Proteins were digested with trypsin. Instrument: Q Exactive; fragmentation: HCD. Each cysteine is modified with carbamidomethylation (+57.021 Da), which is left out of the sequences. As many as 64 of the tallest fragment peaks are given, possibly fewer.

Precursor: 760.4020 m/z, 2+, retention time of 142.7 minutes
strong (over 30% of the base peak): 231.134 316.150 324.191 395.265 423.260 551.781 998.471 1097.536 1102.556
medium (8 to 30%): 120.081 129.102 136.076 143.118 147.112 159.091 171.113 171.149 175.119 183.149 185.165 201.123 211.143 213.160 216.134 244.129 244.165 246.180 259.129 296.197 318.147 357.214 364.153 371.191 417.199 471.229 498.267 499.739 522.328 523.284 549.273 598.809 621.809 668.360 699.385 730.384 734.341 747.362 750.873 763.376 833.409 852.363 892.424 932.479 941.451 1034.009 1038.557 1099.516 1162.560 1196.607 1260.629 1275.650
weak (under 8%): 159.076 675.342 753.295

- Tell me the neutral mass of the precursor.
  Subtract 1.00728 from the m/z and multiply the result by 2: 1518.789 Da.

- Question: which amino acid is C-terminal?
  Lysine, i.e. K.

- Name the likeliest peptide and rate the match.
  [Gln->pyro-Glu]-QLVVVGPCSVHDVK
ID confidence: secure, 99%

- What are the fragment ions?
  147.112 y1 +K | 246.180 y2 +V | 498.267 y4 +HD | 941.451 y8 | 471.229 y8²⁺ | 998.471 y9 +G | 499.739 y9²⁺ | 1097.536 y10 +V | 549.273 y10²⁺ | 1196.607 y11 +V | 598.809 y11²⁺ | 324.191 b3 +[Gln->pyro-Glu]-QLV | 423.260 b4 +V | 522.328 b5 +V | 129.102 y1-H2O | 296.197 a3 | 395.265 a4